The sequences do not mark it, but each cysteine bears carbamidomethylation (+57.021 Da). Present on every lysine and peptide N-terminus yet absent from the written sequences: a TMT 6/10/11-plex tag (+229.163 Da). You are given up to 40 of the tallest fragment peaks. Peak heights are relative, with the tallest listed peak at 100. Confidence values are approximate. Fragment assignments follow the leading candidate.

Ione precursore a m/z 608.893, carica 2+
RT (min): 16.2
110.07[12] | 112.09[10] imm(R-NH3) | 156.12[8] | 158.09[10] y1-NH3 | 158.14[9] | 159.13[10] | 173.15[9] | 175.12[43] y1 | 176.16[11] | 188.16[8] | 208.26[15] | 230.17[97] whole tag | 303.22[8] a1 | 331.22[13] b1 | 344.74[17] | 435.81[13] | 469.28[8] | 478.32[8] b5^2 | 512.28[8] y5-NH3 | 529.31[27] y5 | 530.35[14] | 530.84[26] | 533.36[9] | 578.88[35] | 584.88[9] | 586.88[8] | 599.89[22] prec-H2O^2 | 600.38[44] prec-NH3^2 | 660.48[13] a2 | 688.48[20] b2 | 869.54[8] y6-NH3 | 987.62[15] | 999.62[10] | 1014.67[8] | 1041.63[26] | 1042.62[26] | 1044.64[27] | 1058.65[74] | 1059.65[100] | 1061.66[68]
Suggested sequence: TKPLGSR
Assignment confidence: 0.95
Chemical formula: C48[13C]8H99N13[15N]2O14 | Calculated monoisotopic mass: 1215.7705 Da | Matched intensity: 37% | Backbone bonds with an ion: 4 of 6 | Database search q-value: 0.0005 | Protein: Tripeptidyl-peptidase 2 (TPP2, P29144) | Position in protein: 804-810 | Precursor neutral mass: 1215.771 Da

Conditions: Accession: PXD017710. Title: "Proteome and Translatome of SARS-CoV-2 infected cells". The sample under study is from Homo sapiens. The sample: run type: fraction series; material: cells; fraction: 7. Proteins were cut into peptides with trypsin. MS2 spectra: HCD, acquired on Q Exactive HF.